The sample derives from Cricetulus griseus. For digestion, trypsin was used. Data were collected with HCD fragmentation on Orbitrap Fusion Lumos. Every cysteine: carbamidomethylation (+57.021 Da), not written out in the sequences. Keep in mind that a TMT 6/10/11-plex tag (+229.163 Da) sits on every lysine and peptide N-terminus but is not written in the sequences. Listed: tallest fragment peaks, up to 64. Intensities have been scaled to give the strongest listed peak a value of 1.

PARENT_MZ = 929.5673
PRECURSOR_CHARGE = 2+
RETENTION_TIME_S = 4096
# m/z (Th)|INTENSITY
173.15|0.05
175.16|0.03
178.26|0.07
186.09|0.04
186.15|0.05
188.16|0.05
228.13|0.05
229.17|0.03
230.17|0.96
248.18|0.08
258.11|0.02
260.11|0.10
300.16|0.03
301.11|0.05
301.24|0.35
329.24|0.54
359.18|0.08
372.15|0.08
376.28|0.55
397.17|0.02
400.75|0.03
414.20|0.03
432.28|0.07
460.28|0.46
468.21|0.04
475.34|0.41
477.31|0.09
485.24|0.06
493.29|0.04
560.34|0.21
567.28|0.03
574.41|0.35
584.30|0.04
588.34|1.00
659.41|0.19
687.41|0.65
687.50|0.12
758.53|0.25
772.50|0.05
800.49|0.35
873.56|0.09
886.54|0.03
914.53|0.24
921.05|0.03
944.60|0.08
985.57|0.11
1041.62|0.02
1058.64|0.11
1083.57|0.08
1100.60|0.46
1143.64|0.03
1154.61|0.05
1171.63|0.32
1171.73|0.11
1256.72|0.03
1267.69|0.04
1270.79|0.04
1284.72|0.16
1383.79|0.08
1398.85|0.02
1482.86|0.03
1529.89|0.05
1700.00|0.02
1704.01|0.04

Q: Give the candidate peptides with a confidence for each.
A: VMQVLNADAIVVK (99%)

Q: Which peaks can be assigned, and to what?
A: 376.28 y1, 475.34 y2, 574.41 y3, 687.50 y4, 758.53 y5, 873.56 y6, 944.60 y7, 1058.64 y8, 1171.73 y9, 1270.79 y10, 1398.85 y11, 1529.89 y12, 329.24 b1, 460.28 b2, 588.34 b3, 687.41 b4, 800.49 b5, 914.53 b6, 985.57 b7, 1100.60 b8, 1171.63 b9, 1284.72 b10, 1383.79 b11, 1482.86 b12, 1041.62 y8-NH3, 1083.57 b8-NH3, 1154.61 b9-NH3, 1267.69 b10-NH3, 301.24 a1, 432.28 a2, 560.34 a3, 659.41 a4, 772.50 a5, 886.54 a6, 1143.64 a9, 1256.72 a10, 921.05 precursor-NH3++, 186.09 internal NA, 228.13 internal QV, 258.11 internal ADA, 260.11 internal MQ, 300.16 internal DAI, 301.11 internal NAD, 359.18 internal MQV, 372.15 internal NADA, 414.20 internal LNAD, 230.17 intact tag

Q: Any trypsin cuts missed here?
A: No, none.

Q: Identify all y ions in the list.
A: y1, y2, y3, y4, y5, y6, y7, y8, y9, y10, y11 and y12.